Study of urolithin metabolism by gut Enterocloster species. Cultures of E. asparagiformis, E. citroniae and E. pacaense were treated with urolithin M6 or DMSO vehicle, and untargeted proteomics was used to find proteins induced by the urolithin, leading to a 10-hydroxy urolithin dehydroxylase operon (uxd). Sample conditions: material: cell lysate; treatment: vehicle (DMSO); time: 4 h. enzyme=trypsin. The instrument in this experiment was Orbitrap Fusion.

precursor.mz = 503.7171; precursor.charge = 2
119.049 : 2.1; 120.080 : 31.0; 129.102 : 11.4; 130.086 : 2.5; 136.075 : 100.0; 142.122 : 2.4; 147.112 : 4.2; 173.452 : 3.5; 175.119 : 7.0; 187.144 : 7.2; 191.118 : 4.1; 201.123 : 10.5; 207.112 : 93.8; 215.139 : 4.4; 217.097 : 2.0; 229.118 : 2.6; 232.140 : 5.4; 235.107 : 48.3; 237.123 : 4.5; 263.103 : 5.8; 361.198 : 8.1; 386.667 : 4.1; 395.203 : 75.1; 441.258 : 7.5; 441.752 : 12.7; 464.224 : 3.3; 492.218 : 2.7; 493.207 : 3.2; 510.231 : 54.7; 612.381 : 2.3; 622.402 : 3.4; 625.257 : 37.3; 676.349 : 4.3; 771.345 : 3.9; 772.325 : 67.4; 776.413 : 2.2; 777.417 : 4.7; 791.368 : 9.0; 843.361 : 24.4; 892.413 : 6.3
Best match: YAFDN(+0.98)YGR [secure]
Mods: deamidation on N5
Chemical formula: C46H59N11O15
Share of listed intensity explained: 82%
Cleavages seen: 7 of 7
Measured neutral mass: 1005.420 Da
Fragment annotation:
- imm F, 120.080
- imm Y, 136.075
- y1, 175.119
- a2, 207.112
- b2-H2O, 217.097
- y2, 232.140
- b2, 235.107
- int FD, 263.103
- y6^2, 386.667
- y3, 395.203
- y4-H2O, 492.218
- y4-NH3, 493.207
- y4, 510.231
- y5, 625.257
- y6, 772.325
- y7, 843.361